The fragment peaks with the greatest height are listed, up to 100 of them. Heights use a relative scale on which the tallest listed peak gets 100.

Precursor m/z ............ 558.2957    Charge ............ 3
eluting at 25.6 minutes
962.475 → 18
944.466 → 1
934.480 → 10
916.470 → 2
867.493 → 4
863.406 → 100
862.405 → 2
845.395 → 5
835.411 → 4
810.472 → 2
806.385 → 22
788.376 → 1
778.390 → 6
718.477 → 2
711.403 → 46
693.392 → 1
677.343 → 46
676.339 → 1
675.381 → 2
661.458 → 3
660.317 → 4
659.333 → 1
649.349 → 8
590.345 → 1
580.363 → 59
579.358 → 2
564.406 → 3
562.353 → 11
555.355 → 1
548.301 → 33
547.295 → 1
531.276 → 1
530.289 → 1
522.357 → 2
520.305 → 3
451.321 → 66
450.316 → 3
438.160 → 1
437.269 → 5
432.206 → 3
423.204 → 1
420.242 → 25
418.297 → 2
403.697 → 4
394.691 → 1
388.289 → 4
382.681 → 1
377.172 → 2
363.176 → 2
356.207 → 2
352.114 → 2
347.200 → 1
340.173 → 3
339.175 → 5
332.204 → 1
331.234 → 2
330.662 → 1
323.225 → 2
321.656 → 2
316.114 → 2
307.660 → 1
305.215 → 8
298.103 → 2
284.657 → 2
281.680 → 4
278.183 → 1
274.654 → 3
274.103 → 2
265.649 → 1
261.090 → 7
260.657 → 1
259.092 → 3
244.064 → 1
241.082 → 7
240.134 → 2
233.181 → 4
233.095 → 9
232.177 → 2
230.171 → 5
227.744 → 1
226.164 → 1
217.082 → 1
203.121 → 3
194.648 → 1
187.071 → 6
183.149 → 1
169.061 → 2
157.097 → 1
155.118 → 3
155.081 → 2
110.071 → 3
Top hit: [TMTpro]-DQEEGVMEK[TMTpro]
Certainty: 99%
Elemental formula: C58[13C]14H119N13[15N]4O25S
Theoretical neutral mass: 1671.8635 Da
Error: +1.1 ppm
Share of listed intensity explained: 83%
Cleavages seen: 8 of 8
Source protein: Metal cation symporter ZIP14 (SLC39A14, Q15043)
Protein positions: 268-276
Order taken from the database: none
Peak annotations: y1 +K[TMTpro] (451.32), y1^2+ (226.16), y2 +E (580.36), y3 +M (711.40), y3^2+ (356.21), y4 +V (810.47), y5 +G (867.49), b1 +[TMTpro]-D (420.24), b2 +Q (548.30), b3 +E (677.34), b4 +E (806.39), b5 +G (863.41), b6 +V (962.48), y2-H2O (562.35), y2-H2O^2+ (281.68), y3-H2O (693.39), y3-H2O^2+ (347.20), b2-H2O (530.29), b2-NH3 (531.28), b3-H2O (659.33), b3-NH3 (660.32), b4-H2O (788.38), b5-H2O (845.40), b6-H2O (944.47), a2 (520.31), a3 (649.35), a4 (778.39), a5 (835.41), a6 (934.48), int GV (157.10), int EG-H2O (169.06), int EG (187.07), int ME-CO (233.10), int EE-H2O (241.08), int EE (259.09), int ME (261.09), int EEG-H2O (298.10), int EEG (316.11), intact tag (305.22)

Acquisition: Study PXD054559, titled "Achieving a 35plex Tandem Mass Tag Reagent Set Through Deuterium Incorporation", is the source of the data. The specimen is from Homo sapiens. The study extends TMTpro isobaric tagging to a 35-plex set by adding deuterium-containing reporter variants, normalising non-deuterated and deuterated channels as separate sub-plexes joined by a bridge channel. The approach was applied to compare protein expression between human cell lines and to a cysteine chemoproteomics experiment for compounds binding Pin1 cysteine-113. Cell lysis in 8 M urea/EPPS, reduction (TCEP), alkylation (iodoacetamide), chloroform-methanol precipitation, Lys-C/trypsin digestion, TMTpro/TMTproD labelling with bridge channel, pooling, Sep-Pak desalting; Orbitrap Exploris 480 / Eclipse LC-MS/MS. The protease here was trypsin. For these spectra the fragmentation method was HCD.